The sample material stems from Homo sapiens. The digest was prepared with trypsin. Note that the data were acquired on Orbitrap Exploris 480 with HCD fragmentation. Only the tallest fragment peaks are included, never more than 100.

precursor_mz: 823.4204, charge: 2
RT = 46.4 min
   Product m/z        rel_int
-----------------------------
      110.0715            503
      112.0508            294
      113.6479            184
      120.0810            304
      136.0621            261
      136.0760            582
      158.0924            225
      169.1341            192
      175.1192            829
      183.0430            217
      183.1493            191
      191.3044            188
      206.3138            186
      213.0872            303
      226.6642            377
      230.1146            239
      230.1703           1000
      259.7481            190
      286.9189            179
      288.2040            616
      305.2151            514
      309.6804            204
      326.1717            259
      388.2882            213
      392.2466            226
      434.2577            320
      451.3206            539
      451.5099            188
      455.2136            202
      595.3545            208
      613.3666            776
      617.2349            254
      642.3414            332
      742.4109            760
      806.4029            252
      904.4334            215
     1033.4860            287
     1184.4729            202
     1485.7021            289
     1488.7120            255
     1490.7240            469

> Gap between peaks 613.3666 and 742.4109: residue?
It works out to 129.0443, which fits glutamate (E) (residue mass 129.0426).

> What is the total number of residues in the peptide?
Peptide length = 11 residues.

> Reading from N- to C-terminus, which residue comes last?
Arginine [R].

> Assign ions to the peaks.
175.1192 → y1
613.3666 → y5
742.4109 → y6
288.2040 → y2
136.0760 → immonium Y
305.2151 → intact tag
642.3414 → b3
120.0810 → immonium F
1033.4860 → b6
326.1717 → internal-EPV
392.2466 → b1
158.0924 → y1-NH3
904.4334 → b5
595.3545 → y5-H2O
455.2136 → internal-EPVE

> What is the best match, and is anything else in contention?
[TMTpro]-SSYFDEPVELR (prob. 99%)